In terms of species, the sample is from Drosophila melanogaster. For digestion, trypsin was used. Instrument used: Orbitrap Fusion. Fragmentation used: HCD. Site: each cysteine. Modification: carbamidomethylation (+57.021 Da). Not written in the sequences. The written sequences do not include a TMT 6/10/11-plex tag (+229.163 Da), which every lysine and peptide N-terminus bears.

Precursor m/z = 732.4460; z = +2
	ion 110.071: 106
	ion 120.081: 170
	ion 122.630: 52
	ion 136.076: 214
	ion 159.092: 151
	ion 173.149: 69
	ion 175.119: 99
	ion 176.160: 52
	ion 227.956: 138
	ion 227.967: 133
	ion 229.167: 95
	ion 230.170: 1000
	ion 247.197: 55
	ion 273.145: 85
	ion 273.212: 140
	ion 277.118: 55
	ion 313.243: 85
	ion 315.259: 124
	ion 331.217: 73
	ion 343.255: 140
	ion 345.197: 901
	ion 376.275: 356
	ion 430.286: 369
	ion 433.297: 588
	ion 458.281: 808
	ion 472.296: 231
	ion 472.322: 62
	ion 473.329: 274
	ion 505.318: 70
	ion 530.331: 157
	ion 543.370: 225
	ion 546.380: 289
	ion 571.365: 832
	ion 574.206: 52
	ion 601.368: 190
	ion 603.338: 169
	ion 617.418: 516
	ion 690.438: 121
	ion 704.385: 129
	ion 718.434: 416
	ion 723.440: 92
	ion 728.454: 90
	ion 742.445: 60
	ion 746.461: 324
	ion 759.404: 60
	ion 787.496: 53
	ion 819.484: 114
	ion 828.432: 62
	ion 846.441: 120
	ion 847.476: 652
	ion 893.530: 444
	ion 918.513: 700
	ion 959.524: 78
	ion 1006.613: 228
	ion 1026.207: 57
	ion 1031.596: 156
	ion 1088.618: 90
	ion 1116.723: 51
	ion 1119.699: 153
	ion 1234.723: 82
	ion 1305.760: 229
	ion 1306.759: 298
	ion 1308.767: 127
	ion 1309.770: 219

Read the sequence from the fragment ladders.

Taking the precursor at m/z 732.4460 with its charge of 2+, we get a neutral mass of 1462.877 Da.

y ions, from the C-terminus, starting at water plus a proton (19.018):
y1 376.275: +357.257 = K(+229.16)
y2 433.297: +57.022 = G
y3 546.380: +113.083 = L/I
y4 617.418: +71.038 = A
y5 746.461: +129.043 = E
y6 893.530: +147.069 = F
y7 1006.613: +113.083 = L/I
y8 1119.699: +113.086 = L/I
From the last y ion to the intact peptide (MH+): 344.19 = D with the terminal +229.16

b ladder as read from the N-terminus, with a proton (1.007) as the base:
b1 345.197: +344.190 = D with the terminal +229.16
b2 458.281: +113.084 = L/I
b3 571.365: +113.084 = L/I
b4 718.434: +147.069 = F
b5 847.476: +129.042 = E
b6 918.513: +71.037 = A
b7 1031.596: +113.083 = L/I
b8 1088.618: +57.022 = G
What is left from the last b ion to MH+ less water: 357.26 = K(+229.16)

The peptide matched here is DLLFEALGK; its mass is calculated as 1462.880 Da. These steps cannot tell L from I.

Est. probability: 99%
Peaks accounted for:
imm. F: 120.081
intact tag: 230.170
FE internal: 277.118
b1: 345.197
y1: 376.275
a2: 430.286
y2: 433.297
b2: 458.281
a3: 543.370
y3: 546.380
b3: 571.365
y4: 617.418
a4: 690.438
b4: 718.434
prec-H2O 2+: 723.440
y5-H2O: 728.454
y5: 746.461
a5: 819.484
b5: 847.476
y6: 893.530
b6: 918.513
y7: 1006.613
b7: 1031.596
b8: 1088.618
y8: 1119.699